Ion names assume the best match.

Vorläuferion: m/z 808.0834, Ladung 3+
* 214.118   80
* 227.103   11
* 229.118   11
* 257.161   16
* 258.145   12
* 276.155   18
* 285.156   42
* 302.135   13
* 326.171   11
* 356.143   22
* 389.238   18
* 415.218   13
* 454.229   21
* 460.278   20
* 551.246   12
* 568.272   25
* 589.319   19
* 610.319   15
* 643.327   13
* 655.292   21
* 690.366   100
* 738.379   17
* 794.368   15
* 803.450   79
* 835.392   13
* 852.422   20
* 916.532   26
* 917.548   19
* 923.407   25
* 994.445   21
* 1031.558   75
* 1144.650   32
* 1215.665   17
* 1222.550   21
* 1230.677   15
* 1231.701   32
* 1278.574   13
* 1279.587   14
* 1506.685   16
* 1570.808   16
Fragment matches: y2 +EK (276.155) | y3 +I (389.238) | y4 +A (460.278) | y5 +E (589.319) | y6 +T (690.366) | y7 +I (803.450) | y8 +L (916.532) | y9 +D (1031.558) | y10 +L (1144.650) | y11 +A (1215.665) | y14 +PEE (1570.808) | b3 +GGV (214.118) | b4 +A (285.156) | b7 +PDI (610.319) | b8 +Q (738.379) | b9 +N (852.422) | b15 (1506.685) | y2-H2O (258.145) | b9-NH3 (835.392) | a4 (257.161) | internal-PE (227.103) | internal-DI (229.118) | internal-TEA (302.135) | internal-PDI (326.171) | internal-PEE (356.143) | internal-ITEA (415.218) | internal-PDIQ (454.229) | internal-PDIQN (568.272) | internal-PEEALD (655.292)
Putative IDs:
- GGVAPDIQNPEEALDLITEAIEK (very high)
Modified residues: none; Chemical formula: C105H172N26O39; Backbone bonds with an ion: 15 of 22; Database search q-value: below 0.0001; Protein match: Enolase (SMACR_00379, A0A8S8ZQ61); Organism: Sordaria macrospora; Measured neutral mass: 2421.228 Da; Termini: one end was not made by the enzyme

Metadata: organism=Sordaria macrospora. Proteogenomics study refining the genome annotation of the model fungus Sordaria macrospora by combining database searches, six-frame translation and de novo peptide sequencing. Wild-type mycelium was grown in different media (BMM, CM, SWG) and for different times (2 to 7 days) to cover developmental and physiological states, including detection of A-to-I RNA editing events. Conditions of this sample: strain: R19027 (wild type); genotype: wild type; genome: PRJNA391581; material: mycelium; time: 7 days; medium: BMM liquid medium; method: trypsin digestion, pH 8. Digestion: trypsin.